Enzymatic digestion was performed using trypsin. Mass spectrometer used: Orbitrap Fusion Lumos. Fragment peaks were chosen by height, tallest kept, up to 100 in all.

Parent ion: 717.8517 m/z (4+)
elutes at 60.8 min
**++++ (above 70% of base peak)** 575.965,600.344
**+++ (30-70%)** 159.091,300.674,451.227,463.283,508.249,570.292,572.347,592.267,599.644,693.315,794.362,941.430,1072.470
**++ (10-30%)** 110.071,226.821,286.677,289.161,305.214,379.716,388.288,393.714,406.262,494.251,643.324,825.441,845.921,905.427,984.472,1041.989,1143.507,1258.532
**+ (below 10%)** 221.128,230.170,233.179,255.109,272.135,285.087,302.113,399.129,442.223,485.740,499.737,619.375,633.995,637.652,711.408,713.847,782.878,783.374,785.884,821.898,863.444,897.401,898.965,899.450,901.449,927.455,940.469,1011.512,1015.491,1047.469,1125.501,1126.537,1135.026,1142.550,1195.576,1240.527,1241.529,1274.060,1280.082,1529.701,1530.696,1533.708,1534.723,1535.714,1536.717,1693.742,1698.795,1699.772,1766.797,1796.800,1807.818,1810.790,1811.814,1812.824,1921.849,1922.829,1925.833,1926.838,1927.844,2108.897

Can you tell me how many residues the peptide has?
Number of residues: 19.

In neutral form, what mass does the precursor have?
With 1.00728 as the proton mass, (m/z − 1.00728) × 4 = 2867.378 Da.

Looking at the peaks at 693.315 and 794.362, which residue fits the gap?
That is a gap of 101.047, so it matches threonine (T) (residue mass 101.048).

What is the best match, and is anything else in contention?
[TMTpro]-TGHWDNYK[TMTpro]DAMFTTSSENR (very high, 99%)

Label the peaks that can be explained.
- 110.071: H immonium
- 159.091: W immonium
- 272.135: y2-17
- 289.161: y2
- 300.674: b3^2
- 302.113: int WD
- 305.214: whole tag
- 393.714: b4^2
- 406.262: b1
- 442.223: b5-18^2
- 451.227: b5^2
- 463.283: b2
- 499.737: b6-17^2
- 508.249: b6^2
- 572.347: a3
- 575.965: b9^3
- 592.267: y5
- 599.644: b10^3
- 600.344: b3
- 619.375: int K[TMTpro]DA
- 643.324: b11^3
- 693.315: y6
- 794.362: y7
- 825.441: int DNYK[TMTpro]
- 845.921: y12^2
- 863.444: b9^2
- 898.965: b10^2
- 901.449: b5
- 927.455: y13^2
- 941.430: y8
- 984.472: y14^2
- 1015.491: b6
- 1041.989: y15^2
- 1072.470: y9
- 1125.501: y10-18
- 1135.026: y16^2
- 1143.507: y10
- 1240.527: y11-18
- 1241.529: y11-18 iso1
- 1258.532: y11

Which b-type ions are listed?
b1, b2, b3, b4, b5, b6, b9, b10 and b11.